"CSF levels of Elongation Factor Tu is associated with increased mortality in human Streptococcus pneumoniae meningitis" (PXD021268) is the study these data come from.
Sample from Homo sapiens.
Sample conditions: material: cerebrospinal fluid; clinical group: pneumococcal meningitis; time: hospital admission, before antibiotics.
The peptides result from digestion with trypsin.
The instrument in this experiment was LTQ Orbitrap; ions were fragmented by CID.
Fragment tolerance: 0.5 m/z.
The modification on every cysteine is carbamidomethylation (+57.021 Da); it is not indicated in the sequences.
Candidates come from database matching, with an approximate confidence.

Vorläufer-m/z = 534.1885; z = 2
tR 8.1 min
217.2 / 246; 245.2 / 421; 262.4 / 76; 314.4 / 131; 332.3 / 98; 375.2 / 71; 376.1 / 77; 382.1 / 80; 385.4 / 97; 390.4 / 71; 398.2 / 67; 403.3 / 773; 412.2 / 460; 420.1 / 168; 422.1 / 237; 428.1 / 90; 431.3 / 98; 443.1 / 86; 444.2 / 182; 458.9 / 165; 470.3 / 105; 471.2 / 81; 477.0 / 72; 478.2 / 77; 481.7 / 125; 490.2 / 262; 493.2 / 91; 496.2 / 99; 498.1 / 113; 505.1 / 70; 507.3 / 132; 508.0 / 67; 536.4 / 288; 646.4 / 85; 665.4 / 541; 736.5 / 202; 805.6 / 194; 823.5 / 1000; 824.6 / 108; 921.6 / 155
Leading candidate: DESAENCDK
P(correct): 0.99
Elemental formula: C39H62N12O21S
Theoretical neutral mass: 1066.3873 Da
Error: -23.3 ppm
Share of listed intensity explained: 62%
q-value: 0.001
Source protein: Albumin (ALB, P02768)
Protein positions: 80-88
Observed mass: 1066.362 Da
Termini: one end was not made by the enzyme
Order taken from the database: D8-K9
Annotated peaks:
mz,ion
262.4,y2
536.4,y4
665.4,y5
736.5,y6
823.5,y7
412.2,y7++
477.0,y8++
245.2,b2
332.3,b3
403.3,b4
646.4,b6
314.4,b3-H2O
385.4,b4-H2O
217.2,a2
375.2,a4
824.6,y7 isotope